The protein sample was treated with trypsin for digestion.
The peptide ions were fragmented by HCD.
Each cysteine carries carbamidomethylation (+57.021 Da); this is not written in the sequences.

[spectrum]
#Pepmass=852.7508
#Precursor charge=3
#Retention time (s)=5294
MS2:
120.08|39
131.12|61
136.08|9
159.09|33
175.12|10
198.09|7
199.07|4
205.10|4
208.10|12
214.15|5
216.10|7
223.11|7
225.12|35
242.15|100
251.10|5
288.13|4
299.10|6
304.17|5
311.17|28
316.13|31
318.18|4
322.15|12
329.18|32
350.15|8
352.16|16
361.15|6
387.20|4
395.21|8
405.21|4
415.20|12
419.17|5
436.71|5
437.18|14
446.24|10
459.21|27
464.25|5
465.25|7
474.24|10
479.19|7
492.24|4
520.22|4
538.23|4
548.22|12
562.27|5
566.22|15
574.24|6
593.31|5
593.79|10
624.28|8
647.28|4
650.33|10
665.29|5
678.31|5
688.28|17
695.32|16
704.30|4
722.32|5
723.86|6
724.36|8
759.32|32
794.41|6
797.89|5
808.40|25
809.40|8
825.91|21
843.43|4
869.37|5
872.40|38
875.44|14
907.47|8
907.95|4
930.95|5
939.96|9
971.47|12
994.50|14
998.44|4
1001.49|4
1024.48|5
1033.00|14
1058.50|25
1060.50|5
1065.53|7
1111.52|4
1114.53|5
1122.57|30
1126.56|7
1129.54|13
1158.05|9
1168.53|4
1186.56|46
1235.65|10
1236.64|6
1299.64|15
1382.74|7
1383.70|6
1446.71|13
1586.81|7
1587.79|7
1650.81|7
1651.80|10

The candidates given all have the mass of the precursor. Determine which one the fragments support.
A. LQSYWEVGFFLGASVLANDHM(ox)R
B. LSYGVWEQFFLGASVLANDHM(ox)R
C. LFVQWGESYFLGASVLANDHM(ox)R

The answer is LQSYWEVGFFLGASVLANDHM(ox)R, option A. Number of matched b and y ions: 27 for A, 17 for B and 17 for C.

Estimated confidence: very high, 99%
Peak labels:
242.15,b2
1186.56,y11
120.08,imm. F
872.40,y7
225.12,b2-NH3
159.09,imm. W
329.18,b3
759.32,y6
316.13,int(WE)
1122.57,y11-CH4SO
311.17,b3-H2O
459.21,y3
1058.50,y9
808.40,y7-CH4SO
825.91,y15²⁺
688.28,y5
695.32,y6-CH4SO
352.16,int(GFF)
566.22,int(SYWE)
1299.64,y12
1033.00,y18²⁺
437.18,int(SYW)
994.50,y9-CH4SO
875.44,y16²⁺
1446.71,y13
1129.54,y10
415.20,int(WEV)
971.47,y8
322.15,y2
650.33,y12²⁺
175.12,y1
1651.80,y15 isotope
1235.65,y12-CH4SO
474.24,b4-H2O
593.79,y11²⁺
1158.05,y20²⁺
136.08,imm. Y
939.96,y17²⁺
907.47,y8-CH4SO
350.15,int(YW)
395.21,y3-CH4SO
624.28,y5-CH4SO
223.11,int(SY-CO)
1586.81,y15-CH4SO
1650.81,y15
216.10,int(QS)
479.19,int(YWE)
198.09,int(QS-H2O)
723.86,y13²⁺
574.24,y4
419.17,int(SYW-H2O)
214.15,a2
436.71,y7²⁺
1114.53,y19²⁺
464.25,a4
251.10,int(SY)
304.17,int(VGF)
930.95,y17-H2O²⁺
1024.48,y18-NH3²⁺
288.13,int(WE-CO)
205.10,int(GF)
492.24,b4
318.18,int(FLG)